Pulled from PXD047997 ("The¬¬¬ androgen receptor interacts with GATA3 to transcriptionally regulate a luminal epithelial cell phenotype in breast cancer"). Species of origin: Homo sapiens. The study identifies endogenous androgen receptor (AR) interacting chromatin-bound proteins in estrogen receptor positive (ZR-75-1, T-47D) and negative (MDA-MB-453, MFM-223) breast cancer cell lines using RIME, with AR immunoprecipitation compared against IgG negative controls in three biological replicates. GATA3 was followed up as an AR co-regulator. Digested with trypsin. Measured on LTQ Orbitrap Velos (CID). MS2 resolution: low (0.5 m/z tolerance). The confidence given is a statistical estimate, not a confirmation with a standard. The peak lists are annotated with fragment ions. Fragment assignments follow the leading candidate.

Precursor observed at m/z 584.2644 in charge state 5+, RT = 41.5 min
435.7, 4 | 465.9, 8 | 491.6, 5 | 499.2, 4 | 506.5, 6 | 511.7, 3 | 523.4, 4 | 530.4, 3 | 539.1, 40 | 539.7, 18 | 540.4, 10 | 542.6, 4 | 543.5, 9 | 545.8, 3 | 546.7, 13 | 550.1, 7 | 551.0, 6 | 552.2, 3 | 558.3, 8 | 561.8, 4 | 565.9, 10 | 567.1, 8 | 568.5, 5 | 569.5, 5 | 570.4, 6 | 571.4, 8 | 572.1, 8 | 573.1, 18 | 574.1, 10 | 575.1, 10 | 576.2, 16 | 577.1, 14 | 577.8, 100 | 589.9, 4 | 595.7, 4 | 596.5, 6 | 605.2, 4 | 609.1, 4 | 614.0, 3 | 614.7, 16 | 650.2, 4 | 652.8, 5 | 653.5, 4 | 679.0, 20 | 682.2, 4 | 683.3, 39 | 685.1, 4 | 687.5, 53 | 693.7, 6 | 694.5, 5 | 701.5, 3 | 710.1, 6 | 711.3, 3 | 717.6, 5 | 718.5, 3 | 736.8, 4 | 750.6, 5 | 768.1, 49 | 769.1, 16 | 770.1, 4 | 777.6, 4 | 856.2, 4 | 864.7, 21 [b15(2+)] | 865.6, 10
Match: GDPHYSFNHPFSINNLM[Oxidation]SSSEQQHK (prob. 90%)
Calculated mass: 2916.2886 Da | Backbone bonds with an ion: 1 of 24 | Source protein: Hepatocyte nuclear factor 3-alpha (FOXA1, P55317) | Location: 390-414 | Species: Homo sapiens